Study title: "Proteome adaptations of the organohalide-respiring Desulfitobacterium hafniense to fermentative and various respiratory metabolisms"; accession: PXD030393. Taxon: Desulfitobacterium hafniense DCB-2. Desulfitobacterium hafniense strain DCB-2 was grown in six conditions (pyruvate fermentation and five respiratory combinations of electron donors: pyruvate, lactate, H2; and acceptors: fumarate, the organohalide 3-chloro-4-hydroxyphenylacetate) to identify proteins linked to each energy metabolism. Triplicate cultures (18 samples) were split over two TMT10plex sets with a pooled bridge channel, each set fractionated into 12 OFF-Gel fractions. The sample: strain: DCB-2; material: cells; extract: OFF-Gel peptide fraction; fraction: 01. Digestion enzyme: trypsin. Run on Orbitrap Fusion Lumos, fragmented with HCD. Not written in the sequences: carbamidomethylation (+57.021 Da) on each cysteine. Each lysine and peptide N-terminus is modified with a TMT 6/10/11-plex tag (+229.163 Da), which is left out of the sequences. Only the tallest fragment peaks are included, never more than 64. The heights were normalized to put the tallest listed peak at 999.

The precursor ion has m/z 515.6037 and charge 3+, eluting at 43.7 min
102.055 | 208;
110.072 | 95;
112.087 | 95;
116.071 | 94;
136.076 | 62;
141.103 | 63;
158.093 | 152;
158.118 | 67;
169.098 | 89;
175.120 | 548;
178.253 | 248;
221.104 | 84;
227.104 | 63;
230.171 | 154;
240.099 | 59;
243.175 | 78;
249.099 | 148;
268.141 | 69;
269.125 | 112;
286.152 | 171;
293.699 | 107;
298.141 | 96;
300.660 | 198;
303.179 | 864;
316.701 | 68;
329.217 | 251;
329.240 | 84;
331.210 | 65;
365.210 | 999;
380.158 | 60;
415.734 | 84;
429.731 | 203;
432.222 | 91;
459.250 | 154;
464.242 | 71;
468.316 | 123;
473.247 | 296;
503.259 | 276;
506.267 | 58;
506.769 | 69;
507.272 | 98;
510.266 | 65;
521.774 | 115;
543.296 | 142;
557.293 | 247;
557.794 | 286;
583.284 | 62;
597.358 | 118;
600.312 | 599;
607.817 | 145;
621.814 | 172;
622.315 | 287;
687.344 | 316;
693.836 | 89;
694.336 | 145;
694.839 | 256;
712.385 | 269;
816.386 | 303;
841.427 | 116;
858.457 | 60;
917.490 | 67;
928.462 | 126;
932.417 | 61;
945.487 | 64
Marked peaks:
175.120 y(1)+
303.179 y(2)+
432.222 y(3)+
503.259 y(4)+
600.312 y(5)+
300.660 y(5)++
687.344 y(6)+
816.386 y(7)+
329.240 b(1)+
243.175 b(2)++
365.210 b(4)++
858.457 b(5)+
429.731 b(5)++
945.487 b(6)+
473.247 b(6)++
521.774 b(7)++
557.293 b(8)++
621.814 b(9)++
158.093 y(1)-NH3+
286.152 y(2)-NH3+
583.284 y(5)-NH3+
468.316 b(2)-NH3+
597.358 b(3)-NH3+
712.385 b(4)-NH3+
841.427 b(5)-NH3+
928.462 b(6)-NH3+
464.242 b(6)-H2O++
917.490 a(6)+
141.103 internal PA-CO
169.098 internal PA
298.141 internal PAE
102.055 imm E
112.087 imm R-NH3
230.171 whole tag
557.794 b(8)++ isotope
Suggested sequence: VREDQ(+0.98)SPAEQR
How sure: almost certain
Competing matches: -
Molecular formula: C60[13C]4H106N19[15N]O24 | Theoretical neutral mass: 1543.7793 Da | Mass error: +6.4 ppm | Intensity explained: 70% | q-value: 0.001 | Species: Desulfitobacterium hafniense | Measured neutral mass: 1543.789 Da | Stretches of unproven order: E3-D4